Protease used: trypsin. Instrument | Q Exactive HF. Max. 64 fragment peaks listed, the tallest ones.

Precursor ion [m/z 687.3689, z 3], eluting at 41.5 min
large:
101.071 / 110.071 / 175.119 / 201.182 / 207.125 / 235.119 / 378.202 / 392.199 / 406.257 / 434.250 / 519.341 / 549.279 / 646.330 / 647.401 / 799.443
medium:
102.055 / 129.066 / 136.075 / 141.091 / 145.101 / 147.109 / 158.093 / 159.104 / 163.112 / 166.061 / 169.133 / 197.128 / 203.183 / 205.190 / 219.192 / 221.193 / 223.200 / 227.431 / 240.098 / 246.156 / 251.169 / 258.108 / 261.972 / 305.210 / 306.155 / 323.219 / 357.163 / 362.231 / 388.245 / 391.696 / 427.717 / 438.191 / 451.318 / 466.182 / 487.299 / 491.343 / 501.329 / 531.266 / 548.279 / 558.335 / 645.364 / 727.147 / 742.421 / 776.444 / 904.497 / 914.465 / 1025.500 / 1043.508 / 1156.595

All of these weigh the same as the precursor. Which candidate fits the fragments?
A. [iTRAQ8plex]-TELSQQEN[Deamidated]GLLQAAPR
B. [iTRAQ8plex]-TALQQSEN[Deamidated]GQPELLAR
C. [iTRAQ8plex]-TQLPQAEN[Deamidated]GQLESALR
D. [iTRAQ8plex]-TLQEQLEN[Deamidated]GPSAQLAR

D

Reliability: very high
Peak assignments: {"175.119": "y1+", "246.156": "y2+", "487.299": "y4+", "558.335": "y5+", "645.364": "y6+", "742.421": "y7+", "799.443": "y8+", "914.465": "y9+", "1043.508": "y10+", "1156.595": "y11+", "406.257": "b1+", "519.341": "b2+", "647.401": "b3+", "776.444": "b4+", "904.497": "b5+", "158.093": "y1-NH3+", "1025.500": "y10-H2O+", "501.329": "b2-H2O+", "491.343": "a2+", "101.071": "immonium Q", "102.055": "immonium E", "305.210": "intact tag"}